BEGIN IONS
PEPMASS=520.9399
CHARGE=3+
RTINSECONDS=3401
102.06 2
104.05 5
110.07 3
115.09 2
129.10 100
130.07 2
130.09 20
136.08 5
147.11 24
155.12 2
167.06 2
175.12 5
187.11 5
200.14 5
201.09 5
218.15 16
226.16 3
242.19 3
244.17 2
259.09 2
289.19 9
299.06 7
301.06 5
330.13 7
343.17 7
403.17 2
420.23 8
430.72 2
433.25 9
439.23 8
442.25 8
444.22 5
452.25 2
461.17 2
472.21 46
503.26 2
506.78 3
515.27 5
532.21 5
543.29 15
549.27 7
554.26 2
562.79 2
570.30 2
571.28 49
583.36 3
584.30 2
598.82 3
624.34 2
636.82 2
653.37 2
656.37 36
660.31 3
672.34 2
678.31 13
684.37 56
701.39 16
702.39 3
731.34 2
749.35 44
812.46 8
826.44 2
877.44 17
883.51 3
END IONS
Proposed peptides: {"RGEEVLKAEEMAAK": "very high"}
Modified residues: none | Chemical formula: C65H113N19O23S | Precursor mass error: +0.1 ppm | Bond coverage: 11 of 13 | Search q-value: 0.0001
Ions assigned:
| m/z | ion |
|---|---|
| 147.11 | y1 |
| 218.15 | y2 |
| 289.19 | y3 |
| 420.23 | y4 |
| 549.27 | y5 |
| 678.31 | y6 |
| 749.35 | y7 |
| 877.44 | y8 |
| 439.23 | y8^2 |
| 343.17 | b3 |
| 472.21 | b4 |
| 571.28 | b5 |
| 684.37 | b6 |
| 812.46 | b7 |
| 883.51 | b8 |
| 442.25 | b8^2 |
| 506.78 | b9^2 |
| 636.82 | b11^2 |
| 672.34 | b12^2 |
| 129.10 | y1-18 |
| 130.09 | y1-17 |
| 200.14 | y2-18 |
| 660.31 | y6-18 |
| 731.34 | y7-18 |
| 430.72 | y8-17^2 |
| 554.26 | b5-17 |
| 433.25 | b8-18^2 |
| 444.22 | a4 |
| 543.29 | a5 |
| 656.37 | a6 |
| 515.27 | prec-17^3 |
| 201.09 | internal AE |
| 242.19 | internal LK |
| 259.09 | internal EE |
| 330.13 | internal AEE |
| 403.17 | internal EMAA |
| 102.06 | imm E |
| 104.05 | imm M |

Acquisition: The protease used was trypsin. Spectrometer: Q Exactive.